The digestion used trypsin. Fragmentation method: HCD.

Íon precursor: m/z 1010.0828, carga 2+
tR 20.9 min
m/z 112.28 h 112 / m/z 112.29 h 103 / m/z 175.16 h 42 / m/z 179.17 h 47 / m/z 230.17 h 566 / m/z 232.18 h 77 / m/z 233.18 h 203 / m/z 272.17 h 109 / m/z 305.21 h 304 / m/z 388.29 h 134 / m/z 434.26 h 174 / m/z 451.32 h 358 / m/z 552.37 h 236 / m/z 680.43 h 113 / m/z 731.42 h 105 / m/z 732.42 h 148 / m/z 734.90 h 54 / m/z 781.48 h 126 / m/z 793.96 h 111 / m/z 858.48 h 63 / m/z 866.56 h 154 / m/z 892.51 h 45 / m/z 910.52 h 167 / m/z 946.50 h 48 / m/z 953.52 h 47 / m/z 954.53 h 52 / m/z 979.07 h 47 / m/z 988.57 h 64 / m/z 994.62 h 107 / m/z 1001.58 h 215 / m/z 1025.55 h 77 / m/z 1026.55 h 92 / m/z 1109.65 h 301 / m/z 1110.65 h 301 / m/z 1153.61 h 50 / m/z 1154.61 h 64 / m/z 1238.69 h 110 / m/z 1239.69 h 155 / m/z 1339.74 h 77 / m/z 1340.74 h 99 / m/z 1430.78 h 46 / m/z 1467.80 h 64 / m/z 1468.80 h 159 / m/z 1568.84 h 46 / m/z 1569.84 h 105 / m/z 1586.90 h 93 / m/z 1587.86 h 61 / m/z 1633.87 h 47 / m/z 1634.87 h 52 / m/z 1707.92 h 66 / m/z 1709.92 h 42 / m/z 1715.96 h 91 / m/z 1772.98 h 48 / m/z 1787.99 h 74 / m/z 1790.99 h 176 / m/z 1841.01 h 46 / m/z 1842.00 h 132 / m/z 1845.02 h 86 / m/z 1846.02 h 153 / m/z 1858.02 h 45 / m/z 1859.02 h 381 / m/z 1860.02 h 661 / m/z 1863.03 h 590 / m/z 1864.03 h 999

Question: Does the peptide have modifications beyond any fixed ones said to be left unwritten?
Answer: Yes. On the peptide: a TMTpro tag on the N-terminus, a TMTpro tag on K2 and a TMTpro tag on K9.

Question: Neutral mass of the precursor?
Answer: 2018.151 Da, i.e. (m/z − 1.00728) × 2.

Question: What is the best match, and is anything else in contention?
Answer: (+304.21)-EK(+304.21)QDETQTK(+304.21)
Estimated confidence: very high, 99%
Could also be: nothing close

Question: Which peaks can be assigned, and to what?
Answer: 451.32 is y1, 305.21 is intact tag, 1109.65 is b4, 1110.65 is b4 13C, 552.37 is y2, 1001.58 is prec-NH3 2+, 434.26 is b1, 910.52 is y5, 1239.69 is b5 13C, 866.56 is b2, 781.48 is y4, 680.43 is y3, 1238.69 is b5, 994.62 is b3, 1340.74 is b6 13C, 1026.55 is y6 13C, 1339.74 is b6, 1025.55 is y6, 1467.80 is b7, 1154.61 is y7 13C, 1153.61 is y7, 1568.84 is b8, 892.51 is y5-H2O

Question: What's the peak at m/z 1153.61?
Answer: That peak, m/z 1153.61, is y7: the last 7 residues (QDETQTK), charge 1+.

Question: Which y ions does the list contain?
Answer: y1, y2, y3, y4, y5, y6 and y7.